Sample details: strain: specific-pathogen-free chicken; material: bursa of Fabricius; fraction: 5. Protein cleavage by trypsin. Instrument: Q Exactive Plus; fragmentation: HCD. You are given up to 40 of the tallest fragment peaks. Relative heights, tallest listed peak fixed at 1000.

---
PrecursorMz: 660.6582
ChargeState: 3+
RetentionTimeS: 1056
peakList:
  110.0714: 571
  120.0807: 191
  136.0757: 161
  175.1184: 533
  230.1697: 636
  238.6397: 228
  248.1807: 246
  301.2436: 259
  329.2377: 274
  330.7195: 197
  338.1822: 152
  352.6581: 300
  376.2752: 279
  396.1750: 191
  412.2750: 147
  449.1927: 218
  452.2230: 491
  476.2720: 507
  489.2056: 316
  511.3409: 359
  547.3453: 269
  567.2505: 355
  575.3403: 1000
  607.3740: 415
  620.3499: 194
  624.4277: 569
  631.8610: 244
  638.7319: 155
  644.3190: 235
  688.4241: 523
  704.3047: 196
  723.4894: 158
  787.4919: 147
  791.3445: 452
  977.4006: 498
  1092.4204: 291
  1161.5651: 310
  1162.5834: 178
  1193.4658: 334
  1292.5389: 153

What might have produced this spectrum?
[TMT6plex]-VM[Oxidation]VIVTDGESHDNYR
Confidence: near certain
Next best: nothing close

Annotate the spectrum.
- imm H, 110.0714
- imm Y, 136.0757
- y1, 175.1184
- cleaved tag, 230.1697
- a1, 301.2436
- b1, 329.2377
- y2, 338.1822
- y5++, 352.6581
- y6++, 396.1750
- b2-CH4SO, 412.2750
- y3, 452.2230
- b2, 476.2720
- y8++, 489.2056
- b3-CH4SO, 511.3409
- a3, 547.3453
- y4, 567.2505
- b3, 575.3403
- b4-CH4SO, 624.4277
- b4, 688.4241
- y5, 704.3047
- b5-CH4SO, 723.4894
- b5, 787.4919
- y6, 791.3445
- y8, 977.4006
- y9, 1092.4204
- y11, 1292.5389

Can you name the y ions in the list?
y1, y2, y3, y4, y5, y6, y8, y9 and y11.

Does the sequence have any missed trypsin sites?
Count: 0.

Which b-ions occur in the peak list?
b1, b2, b3, b4 and b5.

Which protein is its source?
Integrin alpha-1 (ITGA1, Q90615), residues 166 to 180; the same sequence is also encoded elsewhere (other genes: 1).